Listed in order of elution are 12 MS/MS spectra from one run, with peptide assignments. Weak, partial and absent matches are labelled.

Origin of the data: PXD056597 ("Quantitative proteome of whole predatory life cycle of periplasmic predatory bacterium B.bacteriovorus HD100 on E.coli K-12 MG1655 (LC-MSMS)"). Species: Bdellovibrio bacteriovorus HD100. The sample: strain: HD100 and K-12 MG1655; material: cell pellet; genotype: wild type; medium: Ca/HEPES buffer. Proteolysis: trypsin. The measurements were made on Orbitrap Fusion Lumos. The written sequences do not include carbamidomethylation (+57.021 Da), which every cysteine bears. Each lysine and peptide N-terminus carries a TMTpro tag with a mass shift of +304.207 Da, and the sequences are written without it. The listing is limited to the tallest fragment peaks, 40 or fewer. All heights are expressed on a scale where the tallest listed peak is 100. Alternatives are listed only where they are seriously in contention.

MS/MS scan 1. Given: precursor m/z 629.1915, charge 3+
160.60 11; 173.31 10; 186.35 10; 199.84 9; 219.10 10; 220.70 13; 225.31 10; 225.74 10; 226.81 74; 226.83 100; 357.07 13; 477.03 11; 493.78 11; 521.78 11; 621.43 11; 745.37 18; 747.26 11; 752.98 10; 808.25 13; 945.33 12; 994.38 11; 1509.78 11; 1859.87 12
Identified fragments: -
ID: none found
Neutral mass: 1884.553 Da

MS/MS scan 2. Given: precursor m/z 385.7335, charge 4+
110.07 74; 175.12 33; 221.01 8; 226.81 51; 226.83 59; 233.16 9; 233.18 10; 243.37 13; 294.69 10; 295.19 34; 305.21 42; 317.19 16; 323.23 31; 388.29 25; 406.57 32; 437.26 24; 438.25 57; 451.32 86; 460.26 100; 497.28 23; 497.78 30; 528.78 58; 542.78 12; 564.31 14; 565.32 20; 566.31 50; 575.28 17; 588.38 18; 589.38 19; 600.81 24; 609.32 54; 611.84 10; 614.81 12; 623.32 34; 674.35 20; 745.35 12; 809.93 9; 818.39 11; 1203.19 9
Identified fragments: -
ID: no confident match
Neutral mass: 1538.905 Da

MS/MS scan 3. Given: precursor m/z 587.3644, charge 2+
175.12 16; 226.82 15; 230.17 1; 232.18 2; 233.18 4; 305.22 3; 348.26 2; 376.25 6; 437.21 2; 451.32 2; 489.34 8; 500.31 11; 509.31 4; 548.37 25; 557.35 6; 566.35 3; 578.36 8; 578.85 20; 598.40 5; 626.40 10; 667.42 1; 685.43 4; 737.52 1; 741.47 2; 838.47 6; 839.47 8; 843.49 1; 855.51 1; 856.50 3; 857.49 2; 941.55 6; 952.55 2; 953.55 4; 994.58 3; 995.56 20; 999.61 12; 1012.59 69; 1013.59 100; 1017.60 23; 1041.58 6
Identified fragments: -
ID: not identified
Neutral mass: 1172.714 Da

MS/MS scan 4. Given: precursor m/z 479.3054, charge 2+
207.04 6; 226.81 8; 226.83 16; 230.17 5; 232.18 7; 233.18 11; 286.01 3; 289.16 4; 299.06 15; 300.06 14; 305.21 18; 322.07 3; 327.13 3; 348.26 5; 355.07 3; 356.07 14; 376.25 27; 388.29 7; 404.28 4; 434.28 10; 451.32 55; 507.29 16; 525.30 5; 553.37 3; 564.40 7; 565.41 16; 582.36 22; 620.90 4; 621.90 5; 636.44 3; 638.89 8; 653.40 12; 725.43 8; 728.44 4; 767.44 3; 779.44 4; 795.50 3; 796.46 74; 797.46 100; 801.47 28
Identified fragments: -
ID: none found
Neutral mass: 956.596 Da

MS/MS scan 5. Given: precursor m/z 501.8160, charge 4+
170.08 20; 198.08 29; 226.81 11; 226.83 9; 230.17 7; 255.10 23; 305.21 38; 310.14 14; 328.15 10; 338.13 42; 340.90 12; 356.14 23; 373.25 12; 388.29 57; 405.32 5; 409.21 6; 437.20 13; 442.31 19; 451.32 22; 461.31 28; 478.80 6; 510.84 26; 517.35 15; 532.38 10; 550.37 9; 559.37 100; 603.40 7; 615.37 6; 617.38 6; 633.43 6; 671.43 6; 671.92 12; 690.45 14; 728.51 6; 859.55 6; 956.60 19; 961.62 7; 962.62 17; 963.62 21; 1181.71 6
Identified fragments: -
ID: unknown
Neutral mass: 2003.235 Da

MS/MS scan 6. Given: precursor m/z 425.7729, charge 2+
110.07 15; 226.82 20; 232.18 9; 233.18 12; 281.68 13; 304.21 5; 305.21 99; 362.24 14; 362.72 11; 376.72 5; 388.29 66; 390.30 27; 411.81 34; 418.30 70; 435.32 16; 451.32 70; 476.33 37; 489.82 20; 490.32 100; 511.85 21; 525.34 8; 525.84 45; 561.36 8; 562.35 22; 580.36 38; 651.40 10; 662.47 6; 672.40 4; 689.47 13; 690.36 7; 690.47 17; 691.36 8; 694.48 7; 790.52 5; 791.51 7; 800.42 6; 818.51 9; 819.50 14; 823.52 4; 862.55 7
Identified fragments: -
ID: none found
Neutral mass: 849.531 Da

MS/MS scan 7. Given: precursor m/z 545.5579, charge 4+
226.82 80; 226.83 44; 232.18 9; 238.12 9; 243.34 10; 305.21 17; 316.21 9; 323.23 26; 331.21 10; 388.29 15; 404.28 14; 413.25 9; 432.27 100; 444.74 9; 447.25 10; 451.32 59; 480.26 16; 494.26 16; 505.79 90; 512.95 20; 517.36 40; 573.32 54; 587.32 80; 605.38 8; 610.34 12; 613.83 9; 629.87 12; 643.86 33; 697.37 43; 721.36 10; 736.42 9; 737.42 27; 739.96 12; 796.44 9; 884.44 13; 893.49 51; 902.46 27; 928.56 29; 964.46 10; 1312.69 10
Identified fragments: -
ID: no reliable match
Neutral mass: 2178.202 Da

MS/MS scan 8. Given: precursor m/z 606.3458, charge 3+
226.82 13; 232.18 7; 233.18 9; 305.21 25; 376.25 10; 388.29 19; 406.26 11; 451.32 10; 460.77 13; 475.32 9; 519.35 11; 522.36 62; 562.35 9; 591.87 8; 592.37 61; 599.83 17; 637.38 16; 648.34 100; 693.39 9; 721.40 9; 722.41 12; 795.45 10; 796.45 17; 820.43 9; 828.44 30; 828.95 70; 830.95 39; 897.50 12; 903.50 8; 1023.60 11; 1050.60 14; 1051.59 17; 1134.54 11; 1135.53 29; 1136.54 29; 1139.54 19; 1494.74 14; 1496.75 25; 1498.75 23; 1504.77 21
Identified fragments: 451.32 = y1 | 897.50 = y6 | 721.40 = y11++ | 376.25 = b1 | 475.32 = b2 | 693.39 = b4 | 460.77 = b6++ | 562.35 = y2-NH3 | 903.50 = b6-NH3 | 305.21 = whole tag
ID: AVAM(ox)ARSGSSQK (0.70); anything else (0.30)
Neutral mass: 1816.016 Da

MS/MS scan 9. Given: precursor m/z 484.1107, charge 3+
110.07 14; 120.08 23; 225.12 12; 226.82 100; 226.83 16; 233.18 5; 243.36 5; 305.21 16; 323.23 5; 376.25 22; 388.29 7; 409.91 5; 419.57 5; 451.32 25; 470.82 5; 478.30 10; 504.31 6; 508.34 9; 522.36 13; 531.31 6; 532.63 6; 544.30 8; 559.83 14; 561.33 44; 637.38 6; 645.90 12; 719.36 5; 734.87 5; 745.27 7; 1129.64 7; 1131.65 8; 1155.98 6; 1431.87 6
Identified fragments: -
ID: none found
Neutral mass: 1449.310 Da

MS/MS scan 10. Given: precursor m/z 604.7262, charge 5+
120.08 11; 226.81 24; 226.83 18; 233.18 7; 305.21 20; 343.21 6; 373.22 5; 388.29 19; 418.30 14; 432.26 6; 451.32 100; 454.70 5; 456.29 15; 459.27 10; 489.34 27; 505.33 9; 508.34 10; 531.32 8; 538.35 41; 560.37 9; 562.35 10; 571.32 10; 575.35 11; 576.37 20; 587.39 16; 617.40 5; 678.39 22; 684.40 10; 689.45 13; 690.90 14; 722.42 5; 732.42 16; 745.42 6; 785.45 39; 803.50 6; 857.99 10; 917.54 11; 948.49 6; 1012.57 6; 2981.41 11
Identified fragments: -
ID: no peptide assigned
Neutral mass: 3018.595 Da
Part of the spectrum fits: TVALNNITLDIPAR, charge 3, m/z 605.69; its peaks: 343.21 = y3 | 456.29 = y4 | 505.33 = b2 | 571.32 = y5 | 576.37 = b3 | 684.40 = y6 | 689.45 = b4 | 785.45 = y7 | 803.50 = b5 | 917.54 = b6 | 1012.57 = y9

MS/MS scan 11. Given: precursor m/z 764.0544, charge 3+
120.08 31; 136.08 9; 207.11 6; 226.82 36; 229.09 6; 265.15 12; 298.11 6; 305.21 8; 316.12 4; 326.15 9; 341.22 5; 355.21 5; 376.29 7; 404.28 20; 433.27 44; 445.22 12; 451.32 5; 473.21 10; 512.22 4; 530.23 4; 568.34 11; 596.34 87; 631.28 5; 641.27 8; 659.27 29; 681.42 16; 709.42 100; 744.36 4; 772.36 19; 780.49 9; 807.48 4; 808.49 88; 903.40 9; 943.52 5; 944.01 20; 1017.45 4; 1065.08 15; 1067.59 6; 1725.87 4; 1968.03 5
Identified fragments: 265.15 = y2 | 433.27 = b1 | 596.34 = b2 | 709.42 = b3 | 808.49 = b4 | 568.34 = a2 | 681.42 = a3 | 780.49 = a4 | 229.09 = internal NN | 298.11 = internal NNS-H2O | 316.12 = internal NNS | 326.15 = internal PGGGG | 473.21 = internal PGGGGF | 120.08 = Imm-F | 136.08 = Imm-Y | 305.21 = whole tag
ID: QYIVPGGGGFGEIMNNSFV (0.90)
Monoisotopic mass: 2289.1424 Da | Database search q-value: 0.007 | Species: Bdellovibrio bacteriovorus | Neutral mass: 2289.141 Da | Residues whose order the peaks leave open: P5-S17, F18-V19

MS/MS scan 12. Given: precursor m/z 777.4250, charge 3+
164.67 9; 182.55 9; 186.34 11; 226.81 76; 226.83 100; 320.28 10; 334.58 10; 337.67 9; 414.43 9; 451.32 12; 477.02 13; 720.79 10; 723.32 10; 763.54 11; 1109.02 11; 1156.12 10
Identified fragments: -
ID: unassigned
Neutral mass: 2329.253 Da